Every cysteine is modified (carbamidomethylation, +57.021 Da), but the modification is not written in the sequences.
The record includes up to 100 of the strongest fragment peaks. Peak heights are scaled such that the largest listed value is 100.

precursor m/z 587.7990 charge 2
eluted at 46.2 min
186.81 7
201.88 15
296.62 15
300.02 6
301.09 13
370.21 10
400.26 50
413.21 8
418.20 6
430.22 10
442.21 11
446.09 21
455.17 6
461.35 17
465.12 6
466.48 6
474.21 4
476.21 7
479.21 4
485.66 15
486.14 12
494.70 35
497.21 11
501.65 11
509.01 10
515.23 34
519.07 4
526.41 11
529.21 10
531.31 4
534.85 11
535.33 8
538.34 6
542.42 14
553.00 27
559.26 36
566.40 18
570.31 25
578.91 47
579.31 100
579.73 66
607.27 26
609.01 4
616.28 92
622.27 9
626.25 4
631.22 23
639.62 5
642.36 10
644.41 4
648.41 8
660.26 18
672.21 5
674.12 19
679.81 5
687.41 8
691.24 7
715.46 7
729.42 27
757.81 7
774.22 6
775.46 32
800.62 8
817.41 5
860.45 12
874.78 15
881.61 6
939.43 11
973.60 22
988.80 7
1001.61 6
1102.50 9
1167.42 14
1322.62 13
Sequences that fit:
  VSQMITDPQR: 99%
Calculated mass: 1173.5812 Da
Backbone bonds with an ion: 7 of 9
Protein match: Tryptophan--tRNA ligase (trpS, A0A975BRV1)
Species: Desulfonema magnum
Neutral mass: 1173.583 Da
Assigned peaks: y3 (400.26), a4 (418.20), b4 (446.09), y8(2+) (494.70), y4-18 (497.21), y4 (515.23), a5 (531.31), y9(2+) (538.34), b5 (559.26), prec-18(2+) (578.91), prec-17(2+) (579.73), y5 (616.28), b6-18 (642.36), b6 (660.26), y6 (729.42), b7 (775.46), y7 (860.45)

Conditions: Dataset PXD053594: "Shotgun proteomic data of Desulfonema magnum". The biological material was derived from Desulfonema magnum str. Montpellier. Sample conditions: material: cells; medium: butyrate; extract: whole-cell lysate, in-solution tryptic digest (shotgun). The enzyme used for digestion was trypsin. Measured on Bruker Daltonics amaZon series. Fragment masses are of low resolution, good to about 0.5 m/z.